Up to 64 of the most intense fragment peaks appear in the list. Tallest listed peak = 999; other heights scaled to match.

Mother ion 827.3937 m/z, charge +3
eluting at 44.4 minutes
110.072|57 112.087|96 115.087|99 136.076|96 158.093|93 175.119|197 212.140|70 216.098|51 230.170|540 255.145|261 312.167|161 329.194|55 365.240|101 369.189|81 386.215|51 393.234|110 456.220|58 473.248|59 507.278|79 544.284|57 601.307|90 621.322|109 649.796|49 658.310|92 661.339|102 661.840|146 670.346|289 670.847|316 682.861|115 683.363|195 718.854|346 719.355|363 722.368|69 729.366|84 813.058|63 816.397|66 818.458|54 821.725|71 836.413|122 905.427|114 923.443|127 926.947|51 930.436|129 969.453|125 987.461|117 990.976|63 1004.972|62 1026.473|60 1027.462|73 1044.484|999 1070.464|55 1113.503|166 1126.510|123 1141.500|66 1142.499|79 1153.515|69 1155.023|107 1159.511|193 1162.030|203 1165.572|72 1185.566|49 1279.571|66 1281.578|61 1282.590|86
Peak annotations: 1044.484 (y14) | 230.170 (cleaved tag) | 719.355 (b10++ isotope) | 718.854 (b10++) | 255.145 (y2-NH3) | 175.119 (y1) | 1159.511 (y15) | 312.167 (y3-NH3) | 661.840 (b9++ isotope) | 930.436 (y12) | 923.443 (b6) | 969.453 (y13-H2O) | 836.413 (b5) | 987.461 (y13) | 905.427 (b6-H2O) | 393.234 (b1) | 621.322 (b3) | 661.339 (b9++) | 365.240 (a1) | 112.087 (R-NH3 immonium) | 136.076 (Y immonium) | 158.093 (y1-NH3) | 658.310 (y16++) | 601.307 (y7) | 729.366 (y9) | 369.189 (y4-NH3) | 507.278 (b2) | 1142.499 (y15-H2O isotope) | 1027.462 (y14-NH3) | 1165.572 (b8) | 821.725 (precursor-NH3+++) | 722.368 (b4) | 1141.500 (y15-H2O) | 816.397 (y10) | 1026.473 (y14-H2O) | 473.248 (y5) | 456.220 (y5-NH3) | 544.284 (y6) | 329.194 (y3) | 216.098 (int(NT)) | 386.215 (y4) | 649.796 (y16-NH3++)
Matches:
  [TMT6plex]-YNNTNSLERN[Deamidated]GGGGSGAGASGGPR: 0.99
Formula: C96[13C]4H159N34[15N]O39; Bonds covered: 19 of 23; Neutral mass: 2479.159 Da; Residues whose order the peaks leave open: L7-E8, G16-A17, G22-P23

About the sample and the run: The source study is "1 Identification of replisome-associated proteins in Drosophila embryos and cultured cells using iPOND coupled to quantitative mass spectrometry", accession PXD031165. This one is from Drosophila melanogaster. Sample conditions: extract: iPOND streptavidin pull-down of EdU-labelled nascent chromatin; multiplexed conditions: EdU pulse and thymidine chase replicates. The peptides come from proteins digested with trypsin. Precursors were fragmented using HCD.